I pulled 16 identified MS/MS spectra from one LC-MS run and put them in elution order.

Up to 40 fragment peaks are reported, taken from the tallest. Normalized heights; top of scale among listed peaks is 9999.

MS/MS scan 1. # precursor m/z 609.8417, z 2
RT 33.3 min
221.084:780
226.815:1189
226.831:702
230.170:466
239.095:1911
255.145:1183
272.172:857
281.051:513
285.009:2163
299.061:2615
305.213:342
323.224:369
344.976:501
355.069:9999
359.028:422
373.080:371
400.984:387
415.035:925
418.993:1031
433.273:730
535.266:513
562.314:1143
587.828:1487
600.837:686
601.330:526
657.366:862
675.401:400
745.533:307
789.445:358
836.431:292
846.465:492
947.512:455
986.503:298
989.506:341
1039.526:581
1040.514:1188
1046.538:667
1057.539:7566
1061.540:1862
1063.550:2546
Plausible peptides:
* (tmtpro)-QELNGTPR - firm
Assignments:
| m/z | ion |
|---|---|
| 272.172 | y2+ |
| 657.366 | y6+ |
| 433.273 | b1+ |
| 562.314 | b2+ |
| 675.401 | b3+ |
| 789.445 | b4+ |
| 846.465 | b5+ |
| 947.512 | b6+ |
| 255.145 | y2-NH3+ |
| 600.837 | prec-H2O++ |
| 601.330 | prec-NH3++ |
| 305.213 | cleaved tag |

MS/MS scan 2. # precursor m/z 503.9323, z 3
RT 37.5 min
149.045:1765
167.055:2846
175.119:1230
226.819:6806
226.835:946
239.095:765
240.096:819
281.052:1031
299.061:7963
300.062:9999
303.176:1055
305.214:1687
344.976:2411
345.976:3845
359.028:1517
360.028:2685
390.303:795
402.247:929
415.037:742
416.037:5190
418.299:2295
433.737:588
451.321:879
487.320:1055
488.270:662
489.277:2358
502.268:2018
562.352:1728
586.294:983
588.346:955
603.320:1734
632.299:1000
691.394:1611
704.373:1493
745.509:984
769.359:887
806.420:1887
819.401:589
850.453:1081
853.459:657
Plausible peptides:
* (tmtpro)-LSGEDTNSVQR - firm
Assignments:
| m/z | ion |
|---|---|
| 175.119 | y1+ |
| 303.176 | y2+ |
| 402.247 | y3+ |
| 489.277 | y4+ |
| 603.320 | y5+ |
| 704.373 | y6+ |
| 819.401 | y7+ |
| 418.299 | b1+ |
| 562.352 | b3+ |
| 691.394 | b4+ |
| 806.420 | b5+ |
| 586.294 | y5-NH3+ |
| 487.320 | b2-H2O+ |
| 390.303 | a1+ |
| 305.214 | cleaved tag |

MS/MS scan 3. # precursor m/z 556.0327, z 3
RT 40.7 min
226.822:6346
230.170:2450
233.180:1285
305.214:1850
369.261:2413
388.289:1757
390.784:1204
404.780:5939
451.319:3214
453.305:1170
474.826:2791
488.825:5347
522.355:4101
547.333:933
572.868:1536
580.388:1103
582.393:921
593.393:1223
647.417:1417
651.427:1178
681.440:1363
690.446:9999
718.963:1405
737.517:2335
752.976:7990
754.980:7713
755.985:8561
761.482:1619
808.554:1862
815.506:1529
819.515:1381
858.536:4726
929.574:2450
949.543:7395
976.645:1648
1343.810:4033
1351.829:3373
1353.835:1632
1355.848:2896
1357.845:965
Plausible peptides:
* (tmtpro)-K(tmtpro)APAPAAK(tmtpro) - firm
Assignments:
| m/z | ion |
|---|---|
| 451.319 | y1+ |
| 522.355 | y2+ |
| 593.393 | y3+ |
| 690.446 | y4+ |
| 761.482 | y5+ |
| 858.536 | y6+ |
| 929.574 | y7+ |
| 737.517 | b1+ |
| 369.261 | b1++ |
| 808.554 | b2+ |
| 404.780 | b2++ |
| 453.305 | b3++ |
| 976.645 | b4+ |
| 488.825 | b4++ |
| 572.868 | b6++ |
| 305.214 | cleaved tag |

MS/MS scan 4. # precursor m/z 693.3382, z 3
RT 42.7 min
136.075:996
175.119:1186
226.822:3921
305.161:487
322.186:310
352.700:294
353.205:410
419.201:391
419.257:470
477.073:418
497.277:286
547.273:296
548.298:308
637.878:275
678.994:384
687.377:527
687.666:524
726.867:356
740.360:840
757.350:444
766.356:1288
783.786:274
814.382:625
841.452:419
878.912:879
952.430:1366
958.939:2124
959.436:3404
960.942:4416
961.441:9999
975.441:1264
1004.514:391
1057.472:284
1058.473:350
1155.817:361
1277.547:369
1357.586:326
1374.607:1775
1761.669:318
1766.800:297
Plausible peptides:
* (tmtpro)-NERPGYENGGTYNFR - firm
Assignments:
| m/z | ion |
|---|---|
| 175.119 | y1+ |
| 322.186 | y2+ |
| 757.350 | y6+ |
| 814.382 | y7+ |
| 1057.472 | y9+ |
| 1277.547 | y11+ |
| 1374.607 | y12+ |
| 419.257 | b1+ |
| 548.298 | b2+ |
| 352.700 | b3++ |
| 740.360 | b11++ |
| 878.912 | b13++ |
| 952.430 | b14++ |
| 305.161 | y2-NH3+ |
| 419.201 | y3-NH3+ |
| 1357.586 | y12-NH3+ |
| 687.377 | b3-NH3+ |
| 841.452 | b5-NH3+ |
| 1004.514 | b6-NH3+ |
| 687.666 | prec-NH3+++ |
| 136.075 | Y immonium |
| 1058.473 | y9+ isotope |

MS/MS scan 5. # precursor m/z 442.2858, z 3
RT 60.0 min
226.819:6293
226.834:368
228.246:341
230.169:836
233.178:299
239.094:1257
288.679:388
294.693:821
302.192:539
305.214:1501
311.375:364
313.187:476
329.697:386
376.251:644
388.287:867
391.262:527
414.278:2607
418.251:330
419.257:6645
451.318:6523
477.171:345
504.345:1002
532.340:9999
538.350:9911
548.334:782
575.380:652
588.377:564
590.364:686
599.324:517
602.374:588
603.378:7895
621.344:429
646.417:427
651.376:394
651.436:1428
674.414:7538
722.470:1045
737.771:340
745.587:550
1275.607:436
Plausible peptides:
* (tmtpro)-NLAALSK(tmtpro) - firm
Assignments:
| m/z | ion |
|---|---|
| 451.318 | y1+ |
| 538.350 | y2+ |
| 651.436 | y3+ |
| 722.470 | y4+ |
| 419.257 | b1+ |
| 532.340 | b2+ |
| 603.378 | b3+ |
| 674.414 | b4+ |
| 391.262 | a1+ |
| 504.345 | a2+ |
| 575.380 | a3+ |
| 646.417 | a4+ |
| 305.214 | cleaved tag |

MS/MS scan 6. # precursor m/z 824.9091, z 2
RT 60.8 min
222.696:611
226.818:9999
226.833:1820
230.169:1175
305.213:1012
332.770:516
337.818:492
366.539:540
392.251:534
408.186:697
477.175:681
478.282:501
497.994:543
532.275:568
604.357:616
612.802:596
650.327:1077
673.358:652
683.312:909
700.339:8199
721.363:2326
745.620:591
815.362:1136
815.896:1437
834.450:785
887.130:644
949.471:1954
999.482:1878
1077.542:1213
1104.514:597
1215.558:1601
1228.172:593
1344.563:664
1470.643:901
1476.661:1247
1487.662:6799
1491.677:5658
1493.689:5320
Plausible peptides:
* (tmtpro)-ESEALDQFYSR - firm
Assignments:
| m/z | ion |
|---|---|
| 700.339 | y5+ |
| 815.362 | y6+ |
| 408.186 | y6++ |
| 999.482 | y8+ |
| 1215.558 | y10+ |
| 650.327 | b3+ |
| 721.363 | b4+ |
| 834.450 | b5+ |
| 949.471 | b6+ |
| 1077.542 | b7+ |
| 683.312 | y5-NH3+ |
| 815.896 | prec-H2O++ |
| 305.213 | cleaved tag |

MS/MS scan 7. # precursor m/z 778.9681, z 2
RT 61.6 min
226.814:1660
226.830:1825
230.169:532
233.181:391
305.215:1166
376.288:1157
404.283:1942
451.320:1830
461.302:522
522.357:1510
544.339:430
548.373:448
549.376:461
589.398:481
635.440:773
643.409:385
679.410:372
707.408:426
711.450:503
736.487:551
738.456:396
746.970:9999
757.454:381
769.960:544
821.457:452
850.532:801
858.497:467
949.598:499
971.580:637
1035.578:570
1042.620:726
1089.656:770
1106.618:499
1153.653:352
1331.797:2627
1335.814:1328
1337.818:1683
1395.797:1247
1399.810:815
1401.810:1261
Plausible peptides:
* (tmtpro)-VGM(ox)VNTLAK(tmtpro) - firm
Assignments:
| m/z | ion |
|---|---|
| 451.320 | y1+ |
| 522.357 | y2+ |
| 635.440 | y3+ |
| 736.487 | y4+ |
| 850.532 | y5+ |
| 949.598 | y6+ |
| 1153.653 | y8+ |
| 404.283 | b1+ |
| 461.302 | b2+ |
| 707.408 | b4+ |
| 821.457 | b5+ |
| 1035.578 | b7+ |
| 1106.618 | b8+ |
| 1089.656 | y8-CH4SO+ |
| 544.339 | b3-CH4SO+ |
| 643.409 | b4-CH4SO+ |
| 757.454 | b5-CH4SO+ |
| 858.497 | b6-CH4SO+ |
| 971.580 | b7-CH4SO+ |
| 1042.620 | b8-CH4SO+ |
| 376.288 | a1+ |
| 679.410 | a4+ |
| 746.970 | prec-CH4SO++ |
| 769.960 | prec-H2O++ |
| 305.215 | cleaved tag |

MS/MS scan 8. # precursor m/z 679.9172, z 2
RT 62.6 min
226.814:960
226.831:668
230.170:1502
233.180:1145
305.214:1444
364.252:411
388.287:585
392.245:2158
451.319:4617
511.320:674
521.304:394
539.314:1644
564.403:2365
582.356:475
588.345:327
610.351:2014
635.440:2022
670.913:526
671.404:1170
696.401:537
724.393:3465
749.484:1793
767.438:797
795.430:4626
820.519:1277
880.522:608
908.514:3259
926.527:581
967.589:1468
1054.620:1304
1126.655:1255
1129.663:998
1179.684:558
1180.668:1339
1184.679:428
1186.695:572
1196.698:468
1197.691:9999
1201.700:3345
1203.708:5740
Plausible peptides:
* (tmtpro)-SFANALK(tmtpro) - firm
Assignments:
| m/z | ion |
|---|---|
| 451.319 | y1+ |
| 564.403 | y2+ |
| 635.440 | y3+ |
| 749.484 | y4+ |
| 820.519 | y5+ |
| 967.589 | y6+ |
| 392.245 | b1+ |
| 539.314 | b2+ |
| 610.351 | b3+ |
| 724.393 | b4+ |
| 795.430 | b5+ |
| 908.514 | b6+ |
| 521.304 | b2-H2O+ |
| 364.252 | a1+ |
| 511.320 | a2+ |
| 582.356 | a3+ |
| 696.401 | a4+ |
| 767.438 | a5+ |
| 880.522 | a6+ |
| 670.913 | prec-H2O++ |
| 671.404 | prec-NH3++ |
| 305.214 | cleaved tag |

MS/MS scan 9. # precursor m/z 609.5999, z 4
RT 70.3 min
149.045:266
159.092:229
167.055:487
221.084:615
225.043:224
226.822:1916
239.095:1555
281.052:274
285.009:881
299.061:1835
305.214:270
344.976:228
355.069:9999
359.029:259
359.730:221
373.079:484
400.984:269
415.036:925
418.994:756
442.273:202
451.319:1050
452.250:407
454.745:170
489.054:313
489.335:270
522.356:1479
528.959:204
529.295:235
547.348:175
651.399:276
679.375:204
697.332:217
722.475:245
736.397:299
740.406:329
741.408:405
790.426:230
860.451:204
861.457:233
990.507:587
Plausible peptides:
* (tmtpro)-M(ox)MNLDK(tmtpro)NLESIAK(tmtpro) - good
Assignments:
| m/z | ion |
|---|---|
| 451.319 | y1+ |
| 522.356 | y2+ |
| 722.475 | y4+ |
| 452.250 | b1+ |
| 697.332 | b3+ |
| 679.375 | b6++ |
| 736.397 | b7++ |
| 305.214 | cleaved tag |

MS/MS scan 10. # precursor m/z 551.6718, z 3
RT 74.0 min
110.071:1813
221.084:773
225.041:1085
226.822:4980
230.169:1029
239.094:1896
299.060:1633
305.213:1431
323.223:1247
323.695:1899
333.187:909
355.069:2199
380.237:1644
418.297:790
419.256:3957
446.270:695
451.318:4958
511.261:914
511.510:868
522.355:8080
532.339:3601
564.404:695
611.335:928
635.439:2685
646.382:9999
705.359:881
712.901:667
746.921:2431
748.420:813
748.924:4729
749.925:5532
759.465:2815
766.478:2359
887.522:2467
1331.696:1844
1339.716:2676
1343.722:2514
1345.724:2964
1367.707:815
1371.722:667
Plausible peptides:
* (tmtpro)-NINLQMIAK(tmtpro) - firm
Assignments:
| m/z | ion |
|---|---|
| 451.318 | y1+ |
| 522.355 | y2+ |
| 635.439 | y3+ |
| 766.478 | y4+ |
| 419.256 | b1+ |
| 532.339 | b2+ |
| 646.382 | b3+ |
| 759.465 | b4+ |
| 887.522 | b5+ |
| 305.213 | cleaved tag |

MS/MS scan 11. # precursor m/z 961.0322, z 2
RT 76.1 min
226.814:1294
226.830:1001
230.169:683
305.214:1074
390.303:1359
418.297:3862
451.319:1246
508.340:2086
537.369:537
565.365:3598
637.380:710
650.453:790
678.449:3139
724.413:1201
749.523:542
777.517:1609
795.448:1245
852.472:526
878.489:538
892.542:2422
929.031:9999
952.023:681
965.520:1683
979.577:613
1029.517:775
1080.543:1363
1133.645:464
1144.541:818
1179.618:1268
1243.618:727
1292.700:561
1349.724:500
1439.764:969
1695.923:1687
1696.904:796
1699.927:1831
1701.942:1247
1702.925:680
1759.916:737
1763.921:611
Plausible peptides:
* (tmtpro)-LFIVDSM(ox)ASEGK(tmtpro) - firm
Assignments:
| m/z | ion |
|---|---|
| 451.319 | y1+ |
| 508.340 | y2+ |
| 637.380 | y3+ |
| 724.413 | y4+ |
| 795.448 | y5+ |
| 1029.517 | y7+ |
| 1144.541 | y8+ |
| 1243.618 | y9+ |
| 418.297 | b1+ |
| 565.365 | b2+ |
| 678.449 | b3+ |
| 777.517 | b4+ |
| 892.542 | b5+ |
| 979.577 | b6+ |
| 878.489 | y6-CH4SO+ |
| 965.520 | y7-CH4SO+ |
| 1080.543 | y8-CH4SO+ |
| 1179.618 | y9-CH4SO+ |
| 1292.700 | y10-CH4SO+ |
| 1439.764 | y11-CH4SO+ |
| 1133.645 | b8-CH4SO+ |
| 1349.724 | b10-CH4SO+ |
| 390.303 | a1+ |
| 537.369 | a2+ |
| 650.453 | a3+ |
| 749.523 | a4+ |
| 929.031 | prec-CH4SO++ |
| 952.023 | prec-H2O++ |
| 305.214 | cleaved tag |

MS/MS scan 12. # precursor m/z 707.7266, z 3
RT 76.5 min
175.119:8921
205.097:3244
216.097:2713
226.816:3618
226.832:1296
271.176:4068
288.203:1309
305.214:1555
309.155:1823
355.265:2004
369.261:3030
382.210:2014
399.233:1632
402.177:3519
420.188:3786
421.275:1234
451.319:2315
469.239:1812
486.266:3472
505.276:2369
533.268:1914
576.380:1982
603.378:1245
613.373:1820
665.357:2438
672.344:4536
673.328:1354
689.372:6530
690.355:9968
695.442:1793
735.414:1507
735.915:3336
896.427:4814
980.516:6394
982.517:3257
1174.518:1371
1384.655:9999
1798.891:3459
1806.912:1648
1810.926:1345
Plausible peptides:
* (tmtpro)-K(tmtpro)PIYDMNIFSER - good
Assignments:
| m/z | ion |
|---|---|
| 175.119 | y1+ |
| 896.427 | y7+ |
| 1174.518 | y9+ |
| 1384.655 | y11+ |
| 369.261 | b1++ |
| 613.373 | b5++ |
| 735.915 | b7++ |
| 305.214 | cleaved tag |

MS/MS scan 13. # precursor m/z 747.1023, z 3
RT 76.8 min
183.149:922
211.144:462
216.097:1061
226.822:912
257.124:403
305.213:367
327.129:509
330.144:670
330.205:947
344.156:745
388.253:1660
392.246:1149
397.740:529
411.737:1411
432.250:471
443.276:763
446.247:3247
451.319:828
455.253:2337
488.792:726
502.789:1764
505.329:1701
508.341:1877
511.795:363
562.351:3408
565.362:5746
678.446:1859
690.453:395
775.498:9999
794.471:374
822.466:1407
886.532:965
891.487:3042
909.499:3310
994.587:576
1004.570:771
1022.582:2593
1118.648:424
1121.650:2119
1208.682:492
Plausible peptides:
* (tmtpro)-SIGPYSLVSQQPLGGK(tmtpro) - firm
Assignments:
| m/z | ion |
|---|---|
| 451.319 | y1+ |
| 508.341 | y2+ |
| 565.362 | y3+ |
| 678.446 | y4+ |
| 775.498 | y5+ |
| 388.253 | y5++ |
| 1118.648 | y8+ |
| 392.246 | b1+ |
| 505.329 | b2+ |
| 562.351 | b3+ |
| 822.466 | b5+ |
| 909.499 | b6+ |
| 1022.582 | b7+ |
| 1121.650 | b8+ |
| 1208.682 | b9+ |
| 886.532 | y6-NH3+ |
| 891.487 | b6-H2O+ |
| 1004.570 | b7-H2O+ |
| 794.471 | a5+ |
| 994.587 | a7+ |
| 183.149 | int(PL-CO) |
| 211.144 | int(PL) |
| 216.097 | int(SQ) |
| 257.124 | int(QQ) |
| 344.156 | int(SQQ) |
| 305.213 | cleaved tag |

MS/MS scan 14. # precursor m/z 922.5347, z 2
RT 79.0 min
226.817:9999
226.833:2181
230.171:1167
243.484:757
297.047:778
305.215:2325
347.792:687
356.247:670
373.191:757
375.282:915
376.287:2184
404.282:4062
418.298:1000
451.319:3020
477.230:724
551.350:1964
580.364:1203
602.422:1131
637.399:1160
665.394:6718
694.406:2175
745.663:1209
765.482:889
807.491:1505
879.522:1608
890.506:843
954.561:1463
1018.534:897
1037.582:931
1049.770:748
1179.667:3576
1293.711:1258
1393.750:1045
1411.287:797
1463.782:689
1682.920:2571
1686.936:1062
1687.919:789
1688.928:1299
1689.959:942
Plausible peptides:
* (tmtpro)-VFNPQFLNEK(tmtpro) - firm
Assignments:
| m/z | ion |
|---|---|
| 451.319 | y1+ |
| 580.364 | y2+ |
| 694.406 | y3+ |
| 807.491 | y4+ |
| 954.561 | y5+ |
| 1179.667 | y7+ |
| 1293.711 | y8+ |
| 404.282 | b1+ |
| 551.350 | b2+ |
| 665.394 | b3+ |
| 890.506 | b5+ |
| 1037.582 | b6+ |
| 1393.750 | b9+ |
| 376.287 | a1+ |
| 637.399 | a3+ |
| 305.215 | cleaved tag |

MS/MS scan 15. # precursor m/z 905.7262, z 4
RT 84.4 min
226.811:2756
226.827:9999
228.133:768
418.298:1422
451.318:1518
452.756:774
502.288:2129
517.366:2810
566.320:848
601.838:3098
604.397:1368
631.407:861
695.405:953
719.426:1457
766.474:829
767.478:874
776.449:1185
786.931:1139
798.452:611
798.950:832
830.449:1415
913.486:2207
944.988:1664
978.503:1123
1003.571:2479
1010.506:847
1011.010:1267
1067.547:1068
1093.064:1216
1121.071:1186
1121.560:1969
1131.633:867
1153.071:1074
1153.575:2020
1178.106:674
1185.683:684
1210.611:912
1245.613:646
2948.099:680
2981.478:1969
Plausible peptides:
* (tmtpro)-IVSDGQVQALGDLMGGDSPLNPYRHPM(ox)K(tmtpro) - firm
Assignments:
| m/z | ion |
|---|---|
| 451.318 | y1+ |
| 695.405 | y3+ |
| 786.931 | y10++ |
| 830.449 | y11++ |
| 944.988 | y14++ |
| 1010.506 | y15++ |
| 1153.071 | y18++ |
| 418.298 | b1+ |
| 517.366 | b2+ |
| 604.397 | b3+ |
| 719.426 | b4+ |
| 776.449 | b5+ |
| 1003.571 | b7+ |
| 1131.633 | b8+ |
| 631.407 | y3-CH4SO+ |
| 798.452 | y11-CH4SO++ |
| 978.503 | y15-CH4SO++ |
| 1121.071 | y18-CH4SO++ |
| 798.950 | y11-CH4SO++ isotope |
| 1011.010 | y15++ isotope |
| 1153.575 | y18++ isotope |

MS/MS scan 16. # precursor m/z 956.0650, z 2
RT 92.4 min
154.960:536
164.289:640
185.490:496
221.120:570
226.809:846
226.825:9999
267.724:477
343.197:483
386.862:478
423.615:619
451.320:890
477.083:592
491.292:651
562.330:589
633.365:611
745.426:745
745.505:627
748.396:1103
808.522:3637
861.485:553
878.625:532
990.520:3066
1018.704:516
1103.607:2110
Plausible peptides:
* (tmtpro)-WAADLEIPLFK(tmtpro) - firm
Assignments:
| m/z | ion |
|---|---|
| 451.320 | y1+ |
| 808.522 | y4+ |
| 491.292 | b1+ |
| 562.330 | b2+ |
| 633.365 | b3+ |
| 748.396 | b4+ |
| 861.485 | b5+ |
| 990.520 | b6+ |
| 1103.607 | b7+ |

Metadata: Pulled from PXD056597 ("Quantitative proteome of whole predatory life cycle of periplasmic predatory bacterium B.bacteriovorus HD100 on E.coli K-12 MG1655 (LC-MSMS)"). Species of origin: Bdellovibrio bacteriovorus HD100. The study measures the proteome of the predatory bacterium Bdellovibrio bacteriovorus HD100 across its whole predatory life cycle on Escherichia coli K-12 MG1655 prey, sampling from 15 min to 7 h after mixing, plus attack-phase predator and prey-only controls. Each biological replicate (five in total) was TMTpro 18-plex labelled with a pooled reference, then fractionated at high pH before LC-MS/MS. The sample: strain: HD100 and K-12 MG1655; material: cell pellet; genotype: wild type; medium: Ca/HEPES buffer. Cleaved with trypsin. The peptides were measured on Orbitrap Fusion Lumos.